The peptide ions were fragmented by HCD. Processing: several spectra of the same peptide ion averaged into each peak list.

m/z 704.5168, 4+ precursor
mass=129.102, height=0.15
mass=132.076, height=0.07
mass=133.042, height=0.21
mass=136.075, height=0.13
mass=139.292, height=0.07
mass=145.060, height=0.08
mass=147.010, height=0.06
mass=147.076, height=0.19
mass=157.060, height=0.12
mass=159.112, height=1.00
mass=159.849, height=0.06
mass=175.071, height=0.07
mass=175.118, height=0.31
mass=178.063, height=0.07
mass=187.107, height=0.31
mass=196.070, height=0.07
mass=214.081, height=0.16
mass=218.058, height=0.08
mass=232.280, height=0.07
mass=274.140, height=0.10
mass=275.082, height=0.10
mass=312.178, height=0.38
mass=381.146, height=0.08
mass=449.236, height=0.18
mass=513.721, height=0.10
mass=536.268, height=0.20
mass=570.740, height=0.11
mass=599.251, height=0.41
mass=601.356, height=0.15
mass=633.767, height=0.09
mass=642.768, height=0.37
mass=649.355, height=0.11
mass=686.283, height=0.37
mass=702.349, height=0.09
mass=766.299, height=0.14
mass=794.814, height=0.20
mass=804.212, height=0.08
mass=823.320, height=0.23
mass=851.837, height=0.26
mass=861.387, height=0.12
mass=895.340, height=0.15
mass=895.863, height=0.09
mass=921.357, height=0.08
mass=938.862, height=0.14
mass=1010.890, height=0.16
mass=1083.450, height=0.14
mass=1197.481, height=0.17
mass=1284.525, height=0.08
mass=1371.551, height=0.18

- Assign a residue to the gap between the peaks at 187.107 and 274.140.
  The distance between the peaks is 87.033, which fits the residue mass of serine (S), 87.032.

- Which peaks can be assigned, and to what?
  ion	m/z
y1	175.12
y2	312.18
y3	449.24
y4	536.27
y5	649.36
y8^2	513.72
y9	1083.45
y10^2	570.74
y11^2	599.25
y12	1284.53
y12^2	642.77
y13	1371.55
y13^2	686.28
y14^2	766.30
y15^2	794.81
y16^2	823.32
y17^2	851.84
y18^2	895.34
y19^2	938.86
y21^2	1010.89
b2	187.11
b3	274.14
y12-H2O^2	633.77
a2	159.11
int. SG	145.06
int. SS-CO	147.08
int. SS-H2O	157.06
int. SS	175.07
int. GC(+57.02)	218.06
int. GGC(+57.02)	275.08
Imm-C(cam)	133.04

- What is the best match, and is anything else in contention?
  SVSSGGC(+57.02)C(+57.02)GSSSGGGC(+57.02)SSGGGGC(+57.02)C(+57.02)LSHHR
Match confidence: secure
Alternative assignments: nothing close

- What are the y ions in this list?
  y1, y2, y3, y4, y5, y8, y9, y10, y11, y12, y13, y14, y15, y16, y17, y18, y19 and y21.

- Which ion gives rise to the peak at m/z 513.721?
  m/z 513.721 is labelled y8^2, which refers to the last 8 residues (GCCLSHHR), charge 2+.

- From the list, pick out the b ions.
  b2 and b3.

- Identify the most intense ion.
  mz=159.112; ion=a2; description=the first 2 residues (SV), charge 1+, minus CO